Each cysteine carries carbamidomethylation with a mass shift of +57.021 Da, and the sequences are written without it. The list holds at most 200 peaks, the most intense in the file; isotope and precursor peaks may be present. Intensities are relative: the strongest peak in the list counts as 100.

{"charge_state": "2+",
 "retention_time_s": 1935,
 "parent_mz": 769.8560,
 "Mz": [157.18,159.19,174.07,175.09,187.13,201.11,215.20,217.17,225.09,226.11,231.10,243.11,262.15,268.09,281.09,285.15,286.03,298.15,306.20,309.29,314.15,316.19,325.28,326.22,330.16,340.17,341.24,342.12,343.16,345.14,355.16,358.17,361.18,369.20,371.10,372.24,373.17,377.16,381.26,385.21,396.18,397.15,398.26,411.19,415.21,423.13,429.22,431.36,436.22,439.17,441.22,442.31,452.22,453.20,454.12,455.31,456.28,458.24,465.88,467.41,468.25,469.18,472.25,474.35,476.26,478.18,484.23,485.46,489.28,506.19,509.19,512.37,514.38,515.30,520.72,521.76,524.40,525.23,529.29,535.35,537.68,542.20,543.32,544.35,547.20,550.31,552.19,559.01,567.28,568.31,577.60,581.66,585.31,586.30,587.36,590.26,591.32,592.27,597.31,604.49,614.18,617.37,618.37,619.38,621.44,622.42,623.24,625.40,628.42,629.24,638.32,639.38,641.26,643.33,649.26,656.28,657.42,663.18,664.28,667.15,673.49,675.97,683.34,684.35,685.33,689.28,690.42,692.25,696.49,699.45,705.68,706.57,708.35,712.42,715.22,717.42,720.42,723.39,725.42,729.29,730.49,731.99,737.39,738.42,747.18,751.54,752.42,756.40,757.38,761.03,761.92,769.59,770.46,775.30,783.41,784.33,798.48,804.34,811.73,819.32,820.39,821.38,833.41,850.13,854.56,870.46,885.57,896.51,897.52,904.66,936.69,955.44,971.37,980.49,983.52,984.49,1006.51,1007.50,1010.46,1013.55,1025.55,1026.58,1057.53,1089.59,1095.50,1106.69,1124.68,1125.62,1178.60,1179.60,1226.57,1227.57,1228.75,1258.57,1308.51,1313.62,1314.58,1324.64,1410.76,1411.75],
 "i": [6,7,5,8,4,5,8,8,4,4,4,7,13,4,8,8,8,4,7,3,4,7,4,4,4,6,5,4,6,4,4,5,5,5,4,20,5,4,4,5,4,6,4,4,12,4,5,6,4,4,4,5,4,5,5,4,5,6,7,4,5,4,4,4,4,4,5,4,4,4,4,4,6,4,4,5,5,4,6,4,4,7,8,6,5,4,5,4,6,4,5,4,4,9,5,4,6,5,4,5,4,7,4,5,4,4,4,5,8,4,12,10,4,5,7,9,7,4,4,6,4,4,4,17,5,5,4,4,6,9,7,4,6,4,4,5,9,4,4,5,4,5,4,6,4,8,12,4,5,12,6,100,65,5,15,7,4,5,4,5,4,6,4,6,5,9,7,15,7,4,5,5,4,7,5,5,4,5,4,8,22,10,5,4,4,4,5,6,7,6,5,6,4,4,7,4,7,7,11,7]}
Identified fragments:
262.15	y2 +DK
361.18	y3 +V
476.26	y4 +D
591.32	y5 +D
720.42	y6 +E
833.41	y7 +L
980.49	y8 +F
1095.50	y9 +D
1226.57	y10 +M
1313.62	y11 +S
1410.76	y12 +P
226.11	b2 +KP
1178.60	b10
285.15	a3
761.03	p-H2O²⁺
1179.60	b10 M+1
1411.75	y12 M+1
Interpretation: KPSMDFLEDDVDK
Confidence: very strong, 99%
Modifications: none
Molecular formula: C66H103N15O25S
Bond coverage: 11 of 12
Observed mass: 1537.697 Da

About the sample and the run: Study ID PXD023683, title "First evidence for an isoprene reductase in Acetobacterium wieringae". Experimental condition: organism: enrichment culture (Acetobacterium wieringae and Comamonas sp.); material: cells; medium: H2/bicarbonate minimal medium; treatment: isoprene; time: 10 days. Protease used: trypsin. For these measurements the instrument was Orbitrap Fusion Lumos and fragmentation was done by HCD. The fragment scans are low resolution (about ±0.5 m/z).